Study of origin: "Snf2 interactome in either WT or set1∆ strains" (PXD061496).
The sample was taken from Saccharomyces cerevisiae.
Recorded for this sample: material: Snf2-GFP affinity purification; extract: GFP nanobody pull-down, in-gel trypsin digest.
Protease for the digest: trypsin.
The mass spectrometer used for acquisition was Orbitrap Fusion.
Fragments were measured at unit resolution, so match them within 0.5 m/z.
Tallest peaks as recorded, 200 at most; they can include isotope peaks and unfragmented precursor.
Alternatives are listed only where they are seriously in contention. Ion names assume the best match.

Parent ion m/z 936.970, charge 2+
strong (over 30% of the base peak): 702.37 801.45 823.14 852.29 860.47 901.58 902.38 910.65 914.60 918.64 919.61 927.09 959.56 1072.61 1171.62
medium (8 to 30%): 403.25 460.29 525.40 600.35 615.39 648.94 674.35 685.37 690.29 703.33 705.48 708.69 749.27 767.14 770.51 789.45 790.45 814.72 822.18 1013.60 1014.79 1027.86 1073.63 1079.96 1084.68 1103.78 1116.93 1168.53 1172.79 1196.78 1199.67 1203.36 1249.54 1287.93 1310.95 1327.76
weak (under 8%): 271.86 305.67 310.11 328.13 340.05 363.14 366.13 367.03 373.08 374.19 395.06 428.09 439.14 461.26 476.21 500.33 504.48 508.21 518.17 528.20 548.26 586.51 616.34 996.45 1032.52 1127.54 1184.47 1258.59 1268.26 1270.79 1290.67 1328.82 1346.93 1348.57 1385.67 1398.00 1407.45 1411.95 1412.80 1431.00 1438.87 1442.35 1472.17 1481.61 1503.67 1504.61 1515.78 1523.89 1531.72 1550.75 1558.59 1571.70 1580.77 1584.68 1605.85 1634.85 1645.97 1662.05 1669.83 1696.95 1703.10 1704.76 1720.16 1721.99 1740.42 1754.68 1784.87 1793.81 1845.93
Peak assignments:
m/z 403.25: y(5)
m/z 615.39: y(7) +PD
m/z 702.37: y(8) +S
m/z 801.45: y(9) +V
m/z 914.60: y(10) +I
m/z 1013.60: y(11) +V
m/z 1084.68: y(12) +A
m/z 1199.67: y(13) +D
m/z 600.35: y(13)^2
m/z 1327.76: y(14) +Q
m/z 1605.85: y(16) +DY
m/z 852.29: y(17)^2 +P
m/z 674.35: b(5)
m/z 789.45: b(6) +D
m/z 860.47: b(7) +A
m/z 959.56: b(8) +V
m/z 1072.61: b(9) +I
m/z 1171.62: b(10) +V
m/z 1258.59: b(11) +S
m/z 500.33: y(6)-H2O
m/z 685.37: y(8)-NH3
m/z 1523.89: b(14)-H2O
m/z 1580.77: b(15)-H2O
m/z 616.34: y(7)+i
m/z 703.33: y(8)+i
m/z 1014.79: y(11)+i
m/z 1073.63: b(9)+i
m/z 1172.79: b(10)+i
m/z 1328.82: y(14)+i
Candidate peptides:
1. [Carbamidomethyl]-IPDYQDAVIVSPDAGGAK (confidence 0.90)
Chemical formula: C82H129N21O29
Matched intensity: 42%
Backbone bonds with an ion: 11 of 17
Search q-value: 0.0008
Protein's organism: Saccharomyces cerevisiae
Measured neutral mass: 1871.925 Da
Order not fixed by the main ion series: D3-Y4, P12-D13, A14-K18